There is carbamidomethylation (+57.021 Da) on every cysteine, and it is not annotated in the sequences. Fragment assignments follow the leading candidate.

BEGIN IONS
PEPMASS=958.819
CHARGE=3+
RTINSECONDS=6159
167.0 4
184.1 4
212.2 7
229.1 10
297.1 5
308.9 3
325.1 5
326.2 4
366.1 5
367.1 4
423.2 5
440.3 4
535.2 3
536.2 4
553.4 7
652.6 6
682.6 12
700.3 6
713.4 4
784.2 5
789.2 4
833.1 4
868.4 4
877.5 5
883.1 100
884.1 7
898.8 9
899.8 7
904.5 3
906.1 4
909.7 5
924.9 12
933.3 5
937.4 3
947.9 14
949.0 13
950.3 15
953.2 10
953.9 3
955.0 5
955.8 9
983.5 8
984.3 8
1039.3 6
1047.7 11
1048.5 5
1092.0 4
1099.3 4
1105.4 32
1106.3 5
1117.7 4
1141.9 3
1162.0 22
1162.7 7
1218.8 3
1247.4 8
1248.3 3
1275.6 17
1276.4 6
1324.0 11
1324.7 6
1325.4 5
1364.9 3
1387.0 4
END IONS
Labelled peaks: 682.6 -> y12^2+, 833.1 -> y15^2+ +VSD, 898.8 -> y16^2+ +M, 947.9 -> y17^2+ +V, 983.5 -> y18^2+ +A, 1047.7 -> y19^2+ +Q, 1105.4 -> y20^2+ +D, 1162.0 -> y21^2+ +L, 1324.0 -> y25^2+, 883.1 -> y25^3+, 229.1 -> b2 +NN, 440.3 -> b5 +PGG, 553.4 -> b6 +L, 366.1 -> b4-NH3, 423.2 -> b5-NH3, 535.2 -> b6-H2O, 536.2 -> b6-NH3, 1275.6 -> y24^2+ or y11-NH3, 953.2 -> prec-H2O^3+
Possible identities:
1. NNPGGLLDQAVMVSDAFLDRGEIVSTR | 0.90
PTMs: none
Formula: C122H200N36O42S
Intensity explained: 54%
Protein: Peptidase S41 (BK022_26465, A0A1S1NZK6)
Stretches of unproven order: P3-G5, V13-D15, A16-R27

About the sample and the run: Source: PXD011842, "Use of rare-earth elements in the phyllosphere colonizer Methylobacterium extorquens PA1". The sample comes from Methylorubrum extorquens PA1. Sample conditions: strain: PA1; material: bacterial cells; setting: in planta (Arabidopsis thaliana phyllosphere). The protease used was trypsin. Which instrument and fragmentation? Orbitrap Fusion and HCD. Fragment masses are of low resolution, good to about 0.5 m/z.